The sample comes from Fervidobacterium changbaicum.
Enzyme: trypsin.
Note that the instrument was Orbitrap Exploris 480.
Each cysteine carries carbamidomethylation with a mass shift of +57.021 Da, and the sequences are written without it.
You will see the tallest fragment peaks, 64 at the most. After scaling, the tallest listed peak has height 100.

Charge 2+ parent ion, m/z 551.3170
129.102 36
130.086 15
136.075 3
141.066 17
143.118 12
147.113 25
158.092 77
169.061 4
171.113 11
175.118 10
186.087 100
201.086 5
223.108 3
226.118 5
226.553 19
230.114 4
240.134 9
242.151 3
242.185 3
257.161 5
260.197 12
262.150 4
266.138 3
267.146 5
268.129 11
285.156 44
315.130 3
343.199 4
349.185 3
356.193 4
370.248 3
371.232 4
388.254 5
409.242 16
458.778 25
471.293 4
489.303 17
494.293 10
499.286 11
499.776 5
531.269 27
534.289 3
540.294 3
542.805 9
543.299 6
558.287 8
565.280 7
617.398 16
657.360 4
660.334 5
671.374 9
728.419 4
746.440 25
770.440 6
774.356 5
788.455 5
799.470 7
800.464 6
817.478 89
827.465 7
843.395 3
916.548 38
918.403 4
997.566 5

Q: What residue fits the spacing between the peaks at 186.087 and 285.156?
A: Gap: 99.069 | Match: valine (V) | Residue mass: 99.068

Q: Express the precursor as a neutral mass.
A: Result 1100.619 Da; calc: (m/z − 1.00728) × 2.

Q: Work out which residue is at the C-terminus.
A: K = lysine.

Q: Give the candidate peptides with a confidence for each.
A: NAVAEKTQLK (0.99)

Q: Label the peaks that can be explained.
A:
- y1-H2O, 129.102
- y1-NH3, 130.086
- int AV-CO, 143.118
- y1, 147.113
- a2, 158.092
- b2-NH3, 169.061
- int AV, 171.113
- b2, 186.087
- int AE, 201.086
- int TQ, 230.114
- int QL, 242.151
- y2-H2O, 242.185
- a3, 257.161
- y2, 260.197
- b3-H2O, 267.146
- b3-NH3, 268.129
- b3, 285.156
- int TQL, 343.199
- b4, 356.193
- y3-H2O, 370.248
- y3-NH3, 371.232
- y3, 388.254
- y7^2, 409.242
- y8^2, 458.778
- y4-H2O, 471.293
- y4, 489.303
- y9^2, 494.293
- parent-NH3^2, 542.805
- y5, 617.398
- y6, 746.440
- y7-H2O, 799.470
- y7, 817.478
- y8, 916.548

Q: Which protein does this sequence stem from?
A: HU family DNA-binding protein (CBS1_08035, A0ABX5QTF4), residues 8 to 17.

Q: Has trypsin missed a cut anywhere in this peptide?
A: 1 altogether: after K6.

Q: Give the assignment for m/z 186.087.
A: At m/z 186.087: b2, corresponding to the first 2 residues (NA), charge 1+.